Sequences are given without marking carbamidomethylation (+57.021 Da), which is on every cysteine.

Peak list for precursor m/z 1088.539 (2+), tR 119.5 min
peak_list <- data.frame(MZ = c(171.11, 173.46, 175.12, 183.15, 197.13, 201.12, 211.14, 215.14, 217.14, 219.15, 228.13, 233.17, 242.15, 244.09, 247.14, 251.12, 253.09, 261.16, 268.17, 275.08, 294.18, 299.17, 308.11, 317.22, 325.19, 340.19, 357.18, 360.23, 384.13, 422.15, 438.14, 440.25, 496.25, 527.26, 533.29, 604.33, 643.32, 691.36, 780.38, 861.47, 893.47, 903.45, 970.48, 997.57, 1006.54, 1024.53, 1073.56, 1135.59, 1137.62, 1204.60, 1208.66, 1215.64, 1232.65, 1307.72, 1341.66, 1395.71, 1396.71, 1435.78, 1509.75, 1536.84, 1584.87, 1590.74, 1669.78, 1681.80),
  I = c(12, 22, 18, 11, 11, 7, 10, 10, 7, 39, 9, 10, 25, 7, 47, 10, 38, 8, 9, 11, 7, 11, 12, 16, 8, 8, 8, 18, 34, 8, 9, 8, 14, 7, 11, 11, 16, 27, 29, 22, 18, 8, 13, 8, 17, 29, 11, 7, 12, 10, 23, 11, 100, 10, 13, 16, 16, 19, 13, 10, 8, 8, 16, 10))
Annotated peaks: 175.12 is y1+; 496.25 is y4+; 643.32 is y5+; 780.38 is y6+; 893.47 is y7+; 1006.54 is y8+; 1135.59 is y9+; 1232.65 is y10+; 1395.71 is y11+; 1509.75 is y12+; 1669.78 is y13+; 247.14 is b2+; 360.23 is b3+; 1396.71 is b11+; 219.15 is a2+; 340.19 is internal-PEL; 422.15 is internal-FCN; 438.14 is internal-CNY
Plausible peptides:
* FVLFCNYPELIHFSYAR - almost certain, 99%
Calculated mass: 2175.0612 Da
Intensity explained: 40%
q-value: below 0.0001
Protein: GTPase Der (der, Q8RGV7)
Residues: 397-413
Neutral mass: 2175.063 Da
Residues whose order the peaks leave open: F1-V2, S14-A16

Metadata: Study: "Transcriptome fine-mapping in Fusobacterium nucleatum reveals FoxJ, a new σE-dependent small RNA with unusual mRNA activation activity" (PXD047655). The sample was sourced from Fusobacterium nucleatum subsp. nucleatum ATCC 23726. The proteins were cleaved with trypsin. Instrument: Orbitrap Fusion; fragmentation: HCD.